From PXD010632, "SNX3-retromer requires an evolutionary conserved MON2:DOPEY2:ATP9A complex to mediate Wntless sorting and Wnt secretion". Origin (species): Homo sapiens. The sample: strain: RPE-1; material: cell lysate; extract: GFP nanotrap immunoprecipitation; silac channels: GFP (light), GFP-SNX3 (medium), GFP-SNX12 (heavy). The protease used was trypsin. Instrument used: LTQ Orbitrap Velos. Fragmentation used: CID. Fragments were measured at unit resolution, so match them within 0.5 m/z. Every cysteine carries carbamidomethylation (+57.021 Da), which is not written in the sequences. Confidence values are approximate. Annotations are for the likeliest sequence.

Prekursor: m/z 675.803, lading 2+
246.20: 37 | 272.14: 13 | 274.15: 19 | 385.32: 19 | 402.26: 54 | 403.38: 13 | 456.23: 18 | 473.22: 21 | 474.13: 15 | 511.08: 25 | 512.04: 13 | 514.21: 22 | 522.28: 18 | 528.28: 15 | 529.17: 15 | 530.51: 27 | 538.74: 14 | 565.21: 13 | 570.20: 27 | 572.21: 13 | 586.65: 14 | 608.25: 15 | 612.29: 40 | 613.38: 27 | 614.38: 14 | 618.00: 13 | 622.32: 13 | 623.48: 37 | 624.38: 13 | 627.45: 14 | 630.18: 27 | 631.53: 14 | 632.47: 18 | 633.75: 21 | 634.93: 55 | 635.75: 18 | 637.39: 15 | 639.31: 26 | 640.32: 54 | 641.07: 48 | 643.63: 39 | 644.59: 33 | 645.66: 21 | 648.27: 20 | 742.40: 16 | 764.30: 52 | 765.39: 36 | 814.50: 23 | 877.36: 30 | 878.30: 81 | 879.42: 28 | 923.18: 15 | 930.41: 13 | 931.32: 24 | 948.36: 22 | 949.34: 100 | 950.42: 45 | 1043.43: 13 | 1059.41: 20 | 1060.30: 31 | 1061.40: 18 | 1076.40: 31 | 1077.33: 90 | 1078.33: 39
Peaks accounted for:
  246.20 a2+
  274.15 b2+
  402.26 b3+
  403.38 b3+ 13C
  473.22 b4+
  514.21 y4+
  570.20 b5-NH3+
  764.30 y6+
  878.30 y7+
  879.42 y7+ 13C
  931.32 y8-H2O+
  949.34 y8+
  950.42 y8+ 13C
  1059.41 y9-H2O+
  1077.33 y9+
  1078.33 y9+ 13C
Assignment: CLQANSYM(ox)ESK(+4) (confidence 99%)
Mods: oxidation on M8 and a SILAC label on K11
Elemental formula: C54H83[2H]4N15O21S2
Explained intensity: 39%
Backbone bonds with an ion: 5 of 10
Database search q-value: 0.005
Protein match: Cx9C motif-containing protein 4 (CMC4, P56277)
Residues: 17-27
Order not shown by the fragments: C1-L2, S6-Y7, M8-K11